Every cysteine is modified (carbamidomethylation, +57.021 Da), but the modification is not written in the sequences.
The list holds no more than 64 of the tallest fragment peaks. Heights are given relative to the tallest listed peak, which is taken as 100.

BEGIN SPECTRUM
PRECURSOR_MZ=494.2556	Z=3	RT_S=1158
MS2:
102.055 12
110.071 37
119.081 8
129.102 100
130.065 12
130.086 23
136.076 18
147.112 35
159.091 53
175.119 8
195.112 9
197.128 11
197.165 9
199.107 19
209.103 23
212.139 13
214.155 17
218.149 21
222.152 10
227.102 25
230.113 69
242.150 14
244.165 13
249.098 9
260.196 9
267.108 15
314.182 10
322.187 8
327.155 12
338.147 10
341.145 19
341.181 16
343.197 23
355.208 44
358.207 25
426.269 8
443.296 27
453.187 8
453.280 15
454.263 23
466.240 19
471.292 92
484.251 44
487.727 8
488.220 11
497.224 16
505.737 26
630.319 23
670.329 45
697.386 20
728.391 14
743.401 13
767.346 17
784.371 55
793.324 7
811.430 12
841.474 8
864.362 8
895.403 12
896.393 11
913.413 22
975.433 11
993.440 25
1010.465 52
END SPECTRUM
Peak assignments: immonium E (102.055) | immonium H (110.071) | y1-H2O (129.102) | y1-NH3 (130.086) | y1 (147.112) | immonium W (159.091) | int(PE-CO) (199.107) | int(HA) (209.103) | b2-H2O (212.139) | int(QI-CO) (214.155) | y2 (218.149) | int(PE) (227.102) | int(TQ) (230.113) | int(QI) (242.150) | int(EH-H2O) (249.098) | int(EH) (267.108) | y5-NH3 2+ (327.155) | int(EHA) (338.147) | int(PEN) (341.145) | b3-NH3 (341.181) | int(TQI) (343.197) | y3 (355.208) | b3 (358.207) | a4 (443.296) | int(WEH) (453.187) | b4-H2O (453.280) | b4-NH3 (454.263) | y4-H2O (466.240) | b4 (471.292) | y4 (484.251) | y8-NH3 2+ (497.224) | y8 2+ (505.737) | y5 (670.329) | b6 (697.386) | y6-NH3 (767.346) | y6 (784.371) | int(PENWEH) (793.324) | b7 (811.430) | y7-H2O (895.403) | y7-NH3 (896.393) | y7 (913.413) | y8-NH3 (993.440) | y8 (1010.465)
Candidates, best first:
1. KTQIPENWEHAK, secure
Elemental formula: C66H101N19O20
Precursor mass error: -1.4 ppm
Backbone bonds with an ion: 9 of 11
Protein: Dystrophin (DMD, P11532)
Species: Homo sapiens
Residues whose order the peaks leave open: K1-Q3

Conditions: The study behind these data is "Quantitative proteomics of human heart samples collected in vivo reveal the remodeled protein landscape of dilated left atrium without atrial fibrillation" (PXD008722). Species of origin: Homo sapiens. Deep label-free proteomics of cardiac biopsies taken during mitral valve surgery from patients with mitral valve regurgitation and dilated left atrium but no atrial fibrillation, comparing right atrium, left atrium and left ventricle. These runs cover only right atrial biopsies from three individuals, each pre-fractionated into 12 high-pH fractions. Proteins were cut into peptides with trypsin. Measured on Q Exactive (HCD).